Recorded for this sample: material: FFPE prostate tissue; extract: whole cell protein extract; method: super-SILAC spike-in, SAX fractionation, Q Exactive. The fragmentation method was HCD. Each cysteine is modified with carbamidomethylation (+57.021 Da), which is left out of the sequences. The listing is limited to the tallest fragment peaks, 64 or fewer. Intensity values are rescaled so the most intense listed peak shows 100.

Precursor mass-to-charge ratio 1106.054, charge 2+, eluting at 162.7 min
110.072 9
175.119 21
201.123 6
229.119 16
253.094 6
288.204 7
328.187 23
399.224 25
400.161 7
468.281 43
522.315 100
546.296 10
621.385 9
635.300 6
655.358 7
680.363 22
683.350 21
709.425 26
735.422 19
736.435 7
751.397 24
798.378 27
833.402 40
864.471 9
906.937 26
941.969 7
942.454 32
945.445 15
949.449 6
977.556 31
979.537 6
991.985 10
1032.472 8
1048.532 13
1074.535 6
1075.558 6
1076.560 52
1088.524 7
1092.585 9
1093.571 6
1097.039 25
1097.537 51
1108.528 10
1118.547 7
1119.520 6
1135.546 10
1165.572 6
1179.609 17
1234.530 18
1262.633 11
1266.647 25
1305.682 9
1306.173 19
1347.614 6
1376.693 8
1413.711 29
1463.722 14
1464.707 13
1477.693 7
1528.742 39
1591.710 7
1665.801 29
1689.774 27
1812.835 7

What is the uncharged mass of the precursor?
M = (m/z − 1.00728) × 2 = 2210.093 Da.

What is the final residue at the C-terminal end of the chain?
Arginine, R.

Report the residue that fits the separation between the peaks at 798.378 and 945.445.
Spacing 147.067 -> phenylalanine (F), residue mass 147.068.

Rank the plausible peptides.
DLVAFHDFSSDLENVPHLR
ID confidence: 0.90

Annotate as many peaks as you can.
immonium H (110.072), y1+ (175.119), a2+ (201.123), b2+ (229.119), internal-HD (253.094), y2+ (288.204), b3+ (328.187), b4+ (399.224), internal-FHD (400.161), y4+ (522.315), b5+ (546.296), y5+ (621.385), a6+ (655.358), b6+ (683.350), y6+ (735.422), b7+ (798.378), y14++ (833.402), y7+ (864.471), y15++ (906.937), y16++ (942.454), b8+ (945.445), y8+ (977.556), y17++ (991.985), b9+ (1032.472), y18++ (1048.532), y9-NH3+ (1075.558), y9+ (1092.585), p-H2O++ (1097.039), p-NH3++ (1097.537), b10+ (1119.520), y10+ (1179.609), b11+ (1234.530), y11+ (1266.647), b12+ (1347.614), y12+ (1413.711), y13+ (1528.742), y14+ (1665.801), b15+ (1689.774)

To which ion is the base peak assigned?
m/z 522.315 is y4+: the last 4 residues (PHLR), charge 1+.